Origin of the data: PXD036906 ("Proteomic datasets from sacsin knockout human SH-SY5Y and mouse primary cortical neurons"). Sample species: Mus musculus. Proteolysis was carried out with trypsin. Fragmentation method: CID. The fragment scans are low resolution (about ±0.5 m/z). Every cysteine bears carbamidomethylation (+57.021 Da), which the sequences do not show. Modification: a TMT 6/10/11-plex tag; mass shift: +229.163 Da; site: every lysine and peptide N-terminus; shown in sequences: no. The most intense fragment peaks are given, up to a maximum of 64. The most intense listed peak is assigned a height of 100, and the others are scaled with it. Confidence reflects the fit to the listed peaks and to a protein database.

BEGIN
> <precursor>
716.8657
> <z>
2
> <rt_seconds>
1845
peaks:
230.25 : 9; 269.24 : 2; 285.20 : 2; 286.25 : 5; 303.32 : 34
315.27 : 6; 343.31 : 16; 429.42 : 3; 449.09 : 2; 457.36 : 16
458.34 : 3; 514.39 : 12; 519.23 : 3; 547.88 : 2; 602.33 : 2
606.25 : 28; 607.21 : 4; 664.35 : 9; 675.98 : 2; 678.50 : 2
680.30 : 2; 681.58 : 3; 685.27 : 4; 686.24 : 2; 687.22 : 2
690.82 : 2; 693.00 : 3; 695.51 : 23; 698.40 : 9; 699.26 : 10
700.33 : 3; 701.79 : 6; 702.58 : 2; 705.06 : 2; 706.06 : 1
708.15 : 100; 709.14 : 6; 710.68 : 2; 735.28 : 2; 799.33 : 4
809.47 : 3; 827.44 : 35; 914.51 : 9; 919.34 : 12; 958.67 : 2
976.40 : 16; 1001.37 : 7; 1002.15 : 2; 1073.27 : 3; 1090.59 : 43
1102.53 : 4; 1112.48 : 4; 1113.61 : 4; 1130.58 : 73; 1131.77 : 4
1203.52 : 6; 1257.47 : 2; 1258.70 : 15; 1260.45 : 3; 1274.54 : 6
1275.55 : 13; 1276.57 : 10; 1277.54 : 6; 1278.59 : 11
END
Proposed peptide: LNGPSESSEQR
ID confidence: 99%
Modifications: only the fixed ones | Chemical formula: C55[13C]4H98N17[15N]O23 | Bonds covered: 8 of 10 | From protein: Membrane-associated guanylate kinase, WW and PDZ domain-containing protein 3 (Magi3, Q9EQJ9) | Organism: Mus musculus | Order not fixed by the main ion series: P4-S5, S8-E9
Peak identities: {"303.32": "y2", "519.23": "y4", "606.25": "y5", "735.28": "y6", "919.34": "y8", "976.40": "y9", "1090.59": "y10", "343.31": "b1", "457.36": "b2", "514.39": "b3", "698.40": "b5", "827.44": "b6", "914.51": "b7", "1130.58": "b9", "1258.70": "b10", "285.20": "y2-H2O", "286.25": "y2-NH3", "809.47": "b6-H2O", "1112.48": "b9-H2O", "1113.61": "b9-NH3", "315.27": "a1", "429.42": "a2", "1102.53": "a9", "708.15": "parent-H2O^2", "458.34": "b2 isotope", "607.21": "y5 isotope", "1131.77": "b9 isotope"}